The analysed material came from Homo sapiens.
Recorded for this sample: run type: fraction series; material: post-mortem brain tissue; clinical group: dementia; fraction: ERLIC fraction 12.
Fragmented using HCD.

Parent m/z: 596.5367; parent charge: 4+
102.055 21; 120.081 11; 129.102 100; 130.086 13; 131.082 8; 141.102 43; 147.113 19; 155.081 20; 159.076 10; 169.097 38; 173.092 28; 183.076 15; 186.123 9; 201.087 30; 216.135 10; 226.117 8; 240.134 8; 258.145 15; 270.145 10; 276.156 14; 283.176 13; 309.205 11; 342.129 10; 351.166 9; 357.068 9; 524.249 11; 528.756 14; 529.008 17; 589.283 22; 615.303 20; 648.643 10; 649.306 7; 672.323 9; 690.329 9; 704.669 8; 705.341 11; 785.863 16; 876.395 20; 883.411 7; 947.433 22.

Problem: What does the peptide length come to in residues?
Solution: 24 residues long.

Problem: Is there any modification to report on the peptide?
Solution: No reportable modification.

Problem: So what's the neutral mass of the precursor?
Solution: 2382.118 Da. Working: subtract the proton mass 1.00728 from the m/z, then multiply by 4.

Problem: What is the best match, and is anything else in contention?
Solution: EAAPATGSKPDEPGKAGETPSEEK
Confidence: very strong, 99%

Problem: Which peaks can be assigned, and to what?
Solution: [(102.055, "a1"), (129.102, "y1-H2O"), (130.086, "y1-NH3"), (131.082, "internal-TG-CO"), (141.102, "internal-AP-CO"), (147.113, "y1"), (155.081, "internal-PG"), (159.076, "internal-TG"), (169.097, "internal-AP"), (173.092, "a2"), (183.076, "b2-H2O"), (186.123, "internal-GK"), (201.087, "b2"), (216.135, "internal-SK"), (240.134, "internal-AAP"), (258.145, "y2-H2O"), (270.145, "internal-PAT"), (276.156, "y2"), (283.176, "internal-PGK"), (342.129, "internal-PDE"), (351.166, "b4-H2O"), (524.249, "y15+++"), (528.756, "y21++++"), (529.008, "y21++++ iso1"), (589.283, "y5"), (615.303, "y12++"), (648.643, "y19+++"), (672.323, "y20+++"), (690.329, "y6"), (704.669, "y21+++"), (785.863, "y15++"), (876.395, "y8"), (947.433, "y9")]